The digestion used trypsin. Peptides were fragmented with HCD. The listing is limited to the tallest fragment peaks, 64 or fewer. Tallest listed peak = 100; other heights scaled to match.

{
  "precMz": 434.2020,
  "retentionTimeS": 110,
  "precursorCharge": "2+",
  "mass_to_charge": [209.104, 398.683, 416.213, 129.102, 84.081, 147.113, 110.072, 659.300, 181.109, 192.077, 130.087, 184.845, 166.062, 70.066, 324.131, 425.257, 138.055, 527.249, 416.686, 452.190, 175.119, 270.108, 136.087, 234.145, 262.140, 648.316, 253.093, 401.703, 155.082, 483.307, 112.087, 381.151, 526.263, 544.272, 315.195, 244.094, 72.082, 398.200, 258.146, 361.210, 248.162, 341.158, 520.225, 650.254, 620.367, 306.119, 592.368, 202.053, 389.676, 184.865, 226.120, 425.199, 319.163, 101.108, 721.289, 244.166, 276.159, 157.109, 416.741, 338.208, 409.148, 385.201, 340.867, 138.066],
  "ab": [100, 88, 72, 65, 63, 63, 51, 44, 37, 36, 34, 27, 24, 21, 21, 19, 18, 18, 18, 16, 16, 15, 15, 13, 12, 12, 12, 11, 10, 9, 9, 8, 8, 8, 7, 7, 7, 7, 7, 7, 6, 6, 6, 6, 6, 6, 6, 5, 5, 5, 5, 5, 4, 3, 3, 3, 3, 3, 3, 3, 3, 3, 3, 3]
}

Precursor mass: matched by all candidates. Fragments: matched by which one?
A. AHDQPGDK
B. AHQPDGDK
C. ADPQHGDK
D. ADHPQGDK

Candidate A. Matched b and y fragment ions: 11 for A, 7 for B, 5 for C and 7 for D.

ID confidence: 99%
Annotated peaks:
y1	147.113
y2	262.140
y3	319.163
y4	416.213
y5	544.272
y6	659.300
y7 2+	398.683
b2	209.104
b3	324.131
b4	452.190
b7	721.289
y1-H2O	129.102
y1-NH3	130.087
y4-H2O	398.200
y5-H2O	526.263
y5-NH3	527.249
y7-H2O 2+	389.676
b3-H2O	306.119
a2	181.109
prec-H2O 2+	425.199
internal PG	155.082
internal QP	226.120
internal DQ	244.094
internal HD	253.093
internal PGD	270.108
internal HDQ	381.151
imm P	70.066
imm K-NH3	84.081
imm K	101.108
imm H	110.072